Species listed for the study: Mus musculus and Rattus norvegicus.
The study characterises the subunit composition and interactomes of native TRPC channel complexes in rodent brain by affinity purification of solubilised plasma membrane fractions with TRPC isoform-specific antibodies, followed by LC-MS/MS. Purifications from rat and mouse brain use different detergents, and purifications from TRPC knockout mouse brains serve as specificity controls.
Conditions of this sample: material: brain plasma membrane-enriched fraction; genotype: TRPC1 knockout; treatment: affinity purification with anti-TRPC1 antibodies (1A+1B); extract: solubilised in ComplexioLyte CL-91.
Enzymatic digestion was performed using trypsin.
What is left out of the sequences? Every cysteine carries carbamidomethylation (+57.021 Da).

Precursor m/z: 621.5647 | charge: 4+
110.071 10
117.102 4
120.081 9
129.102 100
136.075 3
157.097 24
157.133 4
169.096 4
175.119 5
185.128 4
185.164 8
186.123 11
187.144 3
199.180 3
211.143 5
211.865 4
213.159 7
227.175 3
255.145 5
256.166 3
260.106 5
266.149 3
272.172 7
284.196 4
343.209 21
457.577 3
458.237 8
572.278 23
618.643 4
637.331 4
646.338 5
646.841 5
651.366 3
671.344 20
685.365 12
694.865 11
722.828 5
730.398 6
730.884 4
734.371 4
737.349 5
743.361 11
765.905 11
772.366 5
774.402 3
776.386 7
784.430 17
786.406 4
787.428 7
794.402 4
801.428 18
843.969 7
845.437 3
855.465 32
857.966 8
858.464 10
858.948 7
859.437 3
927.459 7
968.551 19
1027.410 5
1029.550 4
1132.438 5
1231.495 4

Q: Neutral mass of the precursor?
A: 2482.230 Da, found by subtracting 1.00728 from the m/z and multiplying the difference by 4.

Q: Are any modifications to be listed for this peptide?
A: No modification to report.

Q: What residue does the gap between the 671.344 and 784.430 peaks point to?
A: Spacing 113.086 -> leucine or isoleucine (L/I), residue mass 113.084.

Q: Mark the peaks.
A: y_1 +R 175.12, y_2 +P 272.17, y_3 +A 343.21, y_4 +D 458.24, y_5 +N 572.28, y_6 +V 671.34, y_7 +L 784.43, y_8 +A 855.47, y_9 +L 968.55, y_14++ 765.91, y_15++ +G 794.40, y_17++ +HE 927.46, y_17+++ 618.64, y_20+++ +CTL 743.36, y_21+++ +V 776.39, b_2 +GV 157.10, b_3 +V 256.17, y_2-NH3 255.15, a_2 129.10, int LA-CO 157.13, int AP 169.10, int LA 185.13, int LV-CO 185.16, int GK 186.12, int LV 213.16, int VC 260.11, int ALV 284.20, immonium H 110.07, immonium F 120.08

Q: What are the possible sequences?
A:
1) GVVCTLHEGDDFGKLALVNDAPR: 0.99

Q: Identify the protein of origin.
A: Rap guanine nucleotide exchange factor 4 (Rapgef4, Q9EQZ6, Mus musculus), residues 410 to 432 (other genes whose proteins hold it: 1).

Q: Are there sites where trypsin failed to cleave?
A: 1 skipped, after K14.

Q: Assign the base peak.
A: You are looking at a_2 at m/z 129.102, which corresponds to the first 2 residues (GV), charge 1+, minus CO.